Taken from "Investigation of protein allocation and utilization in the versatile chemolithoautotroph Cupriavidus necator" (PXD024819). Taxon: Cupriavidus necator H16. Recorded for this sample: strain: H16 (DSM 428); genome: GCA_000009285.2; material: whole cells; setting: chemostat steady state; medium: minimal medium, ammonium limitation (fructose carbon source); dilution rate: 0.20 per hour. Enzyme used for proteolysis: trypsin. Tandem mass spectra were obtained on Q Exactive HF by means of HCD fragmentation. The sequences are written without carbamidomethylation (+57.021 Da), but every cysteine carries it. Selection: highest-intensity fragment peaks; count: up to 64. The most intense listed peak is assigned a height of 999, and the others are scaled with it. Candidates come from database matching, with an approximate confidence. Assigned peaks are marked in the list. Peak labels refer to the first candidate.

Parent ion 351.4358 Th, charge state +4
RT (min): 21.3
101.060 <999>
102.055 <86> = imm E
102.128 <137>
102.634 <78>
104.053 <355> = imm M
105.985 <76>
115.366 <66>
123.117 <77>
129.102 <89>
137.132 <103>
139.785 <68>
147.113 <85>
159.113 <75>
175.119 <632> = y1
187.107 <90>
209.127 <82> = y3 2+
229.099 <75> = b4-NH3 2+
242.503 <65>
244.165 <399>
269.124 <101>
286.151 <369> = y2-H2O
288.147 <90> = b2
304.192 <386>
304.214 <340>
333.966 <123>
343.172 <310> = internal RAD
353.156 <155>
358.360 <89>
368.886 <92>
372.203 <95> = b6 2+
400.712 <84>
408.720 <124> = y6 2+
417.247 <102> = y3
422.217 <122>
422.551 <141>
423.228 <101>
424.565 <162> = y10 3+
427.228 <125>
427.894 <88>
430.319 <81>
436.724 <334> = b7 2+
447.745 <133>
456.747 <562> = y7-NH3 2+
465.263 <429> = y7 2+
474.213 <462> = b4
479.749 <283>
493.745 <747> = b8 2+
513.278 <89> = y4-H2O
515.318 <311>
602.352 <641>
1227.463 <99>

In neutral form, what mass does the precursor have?
It is 1401.714 Da, since (m/z − 1.00728) × 4 gives that value.

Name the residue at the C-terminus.
R (arginine).

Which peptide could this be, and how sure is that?
1) MRADIRENLER	0.99

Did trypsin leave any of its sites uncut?
After R2 and R6; 2 in total.